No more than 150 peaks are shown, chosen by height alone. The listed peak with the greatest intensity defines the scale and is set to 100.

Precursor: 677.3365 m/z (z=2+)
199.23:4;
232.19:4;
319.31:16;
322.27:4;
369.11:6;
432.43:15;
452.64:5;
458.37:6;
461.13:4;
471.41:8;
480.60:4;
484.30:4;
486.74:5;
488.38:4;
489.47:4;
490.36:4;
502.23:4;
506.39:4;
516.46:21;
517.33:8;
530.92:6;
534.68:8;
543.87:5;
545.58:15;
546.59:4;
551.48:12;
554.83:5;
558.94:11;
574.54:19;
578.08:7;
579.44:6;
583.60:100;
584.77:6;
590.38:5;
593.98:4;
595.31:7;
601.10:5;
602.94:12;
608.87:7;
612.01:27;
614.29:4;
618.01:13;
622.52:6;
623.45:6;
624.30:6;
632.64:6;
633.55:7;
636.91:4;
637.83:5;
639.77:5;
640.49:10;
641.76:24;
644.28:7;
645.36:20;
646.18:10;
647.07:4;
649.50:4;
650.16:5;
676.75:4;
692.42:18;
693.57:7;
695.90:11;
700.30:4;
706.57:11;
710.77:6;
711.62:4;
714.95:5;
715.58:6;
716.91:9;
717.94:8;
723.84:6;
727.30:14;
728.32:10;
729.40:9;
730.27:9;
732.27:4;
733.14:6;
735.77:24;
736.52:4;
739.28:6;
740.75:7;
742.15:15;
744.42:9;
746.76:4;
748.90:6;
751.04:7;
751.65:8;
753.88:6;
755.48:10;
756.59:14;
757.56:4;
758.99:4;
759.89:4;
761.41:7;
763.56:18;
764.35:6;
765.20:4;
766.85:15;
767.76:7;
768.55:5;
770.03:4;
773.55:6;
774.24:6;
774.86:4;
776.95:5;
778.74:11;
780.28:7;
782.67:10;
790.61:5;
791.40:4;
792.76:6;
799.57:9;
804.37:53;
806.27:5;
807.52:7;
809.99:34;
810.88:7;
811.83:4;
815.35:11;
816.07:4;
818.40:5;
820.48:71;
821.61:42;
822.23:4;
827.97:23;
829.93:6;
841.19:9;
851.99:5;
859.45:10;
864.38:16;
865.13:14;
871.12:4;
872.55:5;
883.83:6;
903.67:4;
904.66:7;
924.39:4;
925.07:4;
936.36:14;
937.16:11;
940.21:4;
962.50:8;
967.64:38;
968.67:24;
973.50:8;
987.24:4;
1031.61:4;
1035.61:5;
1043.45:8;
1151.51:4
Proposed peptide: MGPTFGAM(ox)LLSGR
Posterior probability: 99%
Also possible: none close
Mods: oxidation on M8; Elemental formula: C58H96N16O17S2; Theoretical neutral mass: 1352.6581 Da; Intensity explained: 30%; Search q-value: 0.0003; Organism: Haloferax volcanii; Neutral mass: 1352.658 Da
Assigned peaks: 232.19 y2, 319.31 y3, 432.43 y4, 545.58 y5, 692.42 y6, 763.56 y7, 820.48 y8, 967.64 y9, 583.60 y11^2+, 612.01 y12^2+, 1035.61 b10, 516.46 b5-H2O, 506.39 a5, 517.33 b5-H2O isotope, 546.59 y5 isotope, 693.57 y6 isotope, 821.61 y8 isotope, 968.67 y9 isotope

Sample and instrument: Biological source: Haloferax volcanii. Sample conditions: material: cytoplasmic extract, nickel affinity eluate; extract: His6-tag co-affinity isolation, tryptic digest. Proteolysis was carried out with trypsin. Spectra from LTQ Orbitrap Velos, fragmentation method CID. Fragment m/z values are accurate only to about 0.5.